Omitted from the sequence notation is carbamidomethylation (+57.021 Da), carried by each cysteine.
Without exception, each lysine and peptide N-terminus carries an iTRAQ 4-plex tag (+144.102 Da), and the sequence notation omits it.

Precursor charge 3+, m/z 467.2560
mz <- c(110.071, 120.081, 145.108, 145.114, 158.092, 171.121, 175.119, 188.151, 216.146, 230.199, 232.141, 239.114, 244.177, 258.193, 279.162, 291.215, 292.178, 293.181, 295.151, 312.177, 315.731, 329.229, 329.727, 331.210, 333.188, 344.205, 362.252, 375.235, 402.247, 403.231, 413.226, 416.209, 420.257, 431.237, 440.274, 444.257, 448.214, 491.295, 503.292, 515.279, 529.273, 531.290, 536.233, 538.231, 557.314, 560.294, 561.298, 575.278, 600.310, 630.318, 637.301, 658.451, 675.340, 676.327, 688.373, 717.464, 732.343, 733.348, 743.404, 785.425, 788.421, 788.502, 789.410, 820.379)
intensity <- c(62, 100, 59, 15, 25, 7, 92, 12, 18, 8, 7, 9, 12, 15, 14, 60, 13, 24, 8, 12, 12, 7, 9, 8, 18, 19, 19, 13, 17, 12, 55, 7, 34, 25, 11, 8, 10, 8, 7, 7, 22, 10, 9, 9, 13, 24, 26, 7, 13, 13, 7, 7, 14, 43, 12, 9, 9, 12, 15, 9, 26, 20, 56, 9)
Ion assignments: 175.12 y1; 333.19 y3; 503.29 y5; 688.37 y7; 785.43 y8; 232.14 b1; 331.21 b2; 158.09 y1-NH3; 440.27 a3; 110.07 imm. H; 120.08 imm. F; 145.11 cleaved tag
Proposed sequence: SVHFPGQAVGTR
Confidence in the match: firm
Error: -2.0 ppm
Share of listed intensity explained: 32%
Backbone bonds with an ion: 7 of 11
Protein match: Glutamine--fructose-6-phosphate aminotransferase [isomerizing] 1 (Gfpt1, P47856)
Measured neutral mass: 1398.746 Da

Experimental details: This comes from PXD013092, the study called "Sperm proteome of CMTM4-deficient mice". Source species: Mus musculus. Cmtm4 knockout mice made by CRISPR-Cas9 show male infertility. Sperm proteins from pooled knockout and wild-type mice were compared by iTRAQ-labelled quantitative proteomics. Conditions of this sample: material: sperm; itraq mix: Cmtm4 knockout and wild type. Proteolysis was carried out with trypsin. Source instrument: Q Exactive.